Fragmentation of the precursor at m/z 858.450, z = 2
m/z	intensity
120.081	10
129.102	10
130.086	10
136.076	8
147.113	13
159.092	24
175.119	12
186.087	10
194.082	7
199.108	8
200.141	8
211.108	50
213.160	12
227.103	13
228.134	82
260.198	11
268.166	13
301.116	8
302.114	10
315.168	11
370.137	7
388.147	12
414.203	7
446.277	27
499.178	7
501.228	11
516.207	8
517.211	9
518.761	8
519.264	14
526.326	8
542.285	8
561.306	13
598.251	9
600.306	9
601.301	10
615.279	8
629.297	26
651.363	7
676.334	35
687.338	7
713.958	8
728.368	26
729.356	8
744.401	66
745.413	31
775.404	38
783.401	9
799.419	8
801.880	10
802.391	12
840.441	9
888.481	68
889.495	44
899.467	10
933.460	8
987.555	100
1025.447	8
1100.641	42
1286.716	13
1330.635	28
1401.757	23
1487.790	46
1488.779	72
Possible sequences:
#1 VQSDGQIVLVDDWIK picked at isotope +1 (prob. 85%)
Molecular formula: C77H123N19O25
Calculated mass: 1713.8938 Da
Bond coverage: 11 of 14
Source protein: ATP-dependent RNA helicase A (DHX9, Q08211)
Position in protein: 1075-1089
Observed mass: 1714.885 Da (M+1 peak)
Peaks accounted for:
  129.10 y1-H2O
  130.09 y1-NH3
  147.11 y1
  159.09 imm(W)
  186.09 internal GQ
  200.14 a2
  211.11 b2-NH3
  213.16 internal IV
  228.13 b2
  260.20 y2
  301.12 internal DGQ
  302.11 internal DW
  315.17 b3
  388.15 internal QSDG
  414.20 internal DGQI
  446.28 y3
  561.31 y4
  598.25 b6-NH3
  615.28 b6
  676.33 y5
  728.37 b7
  744.40 y13(2+)
  775.40 y6
  799.42 y14-H2O(2+)
  888.48 y7
  987.56 y8
  1100.64 y9
  1487.79 y13

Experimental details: This sample is of Homo sapiens origin. The protein sample was treated with trypsin for digestion. The technique used to fragment the peptides was HCD.